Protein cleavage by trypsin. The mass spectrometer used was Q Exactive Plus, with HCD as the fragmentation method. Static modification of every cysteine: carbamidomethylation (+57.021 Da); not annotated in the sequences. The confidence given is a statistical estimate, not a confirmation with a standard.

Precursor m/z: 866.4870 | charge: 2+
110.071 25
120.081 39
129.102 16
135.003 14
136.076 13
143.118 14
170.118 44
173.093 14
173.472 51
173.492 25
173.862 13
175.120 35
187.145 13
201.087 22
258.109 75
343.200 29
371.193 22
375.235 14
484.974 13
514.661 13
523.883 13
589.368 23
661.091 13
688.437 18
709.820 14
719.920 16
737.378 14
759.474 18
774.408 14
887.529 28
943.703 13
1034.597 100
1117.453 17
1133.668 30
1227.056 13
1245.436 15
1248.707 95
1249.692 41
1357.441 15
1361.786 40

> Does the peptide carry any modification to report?
Yes. Modification entry: hydroxyisobutyrylation on K12.

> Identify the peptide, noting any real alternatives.
1. AEGLLDVFQAVK[hydroxyisobutyryl]SLR 0.90

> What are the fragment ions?
120.081 (imm F) | 173.093 (a2) | 175.120 (y1) | 201.087 (b2) | 258.109 (b3) | 343.200 (a4) | 371.193 (b4) | 375.235 (y3) | 589.368 (y4) | 688.437 (y5) | 759.474 (y6) | 887.529 (y7) | 1034.597 (y8) | 1133.668 (y9) | 1248.707 (y10) | 1361.786 (y11)

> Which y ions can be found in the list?
y1, y3, y4, y5, y6, y7, y8, y9, y10 and y11.

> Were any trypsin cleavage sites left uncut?
No site was missed.